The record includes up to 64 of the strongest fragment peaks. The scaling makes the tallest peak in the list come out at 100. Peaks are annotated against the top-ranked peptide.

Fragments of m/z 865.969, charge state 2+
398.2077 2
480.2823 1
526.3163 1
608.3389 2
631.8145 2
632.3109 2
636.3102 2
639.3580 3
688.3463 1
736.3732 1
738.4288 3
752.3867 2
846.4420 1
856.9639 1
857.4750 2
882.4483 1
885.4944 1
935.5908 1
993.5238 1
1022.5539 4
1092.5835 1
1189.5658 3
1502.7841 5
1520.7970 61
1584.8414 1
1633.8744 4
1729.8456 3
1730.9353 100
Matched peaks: y6 = 639.3580 | y7 = 738.4288 | y8 = 885.4944 | y9 = 1022.5539 | y14 = 1520.7970 | y15 = 1633.8744 | b5 = 480.2823 | b6 = 608.3389 | b8 = 846.4420 | b9 = 993.5238 | b10 = 1092.5835 | b14++ = 736.3732 | b15 = 1584.8414 | y14-H2O = 1502.7841 | y14-NH3++ = 752.3867 | precursor-H2O++ = 856.9639 | precursor = 1730.9353 | int. PTAQTH = 636.3102
Leading candidate: PIPTAQTHFVNGHALK (0.99)
PTMs: none; Elemental formula: C79H123N23O21; Bonds covered: 10 of 15; Species: Caulobacter vibrioides; Precursor neutral mass: 1729.923 Da; Cleavage: one end was not made by the enzyme

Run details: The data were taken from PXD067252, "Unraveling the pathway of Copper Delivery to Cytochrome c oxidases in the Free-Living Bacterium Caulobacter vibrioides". The biological material was derived from Caulobacter vibrioides NA1000. Conditions of this sample: strain: NA1000; material: whole cells. Digest: trypsin. Acquired on timsTOF Pro.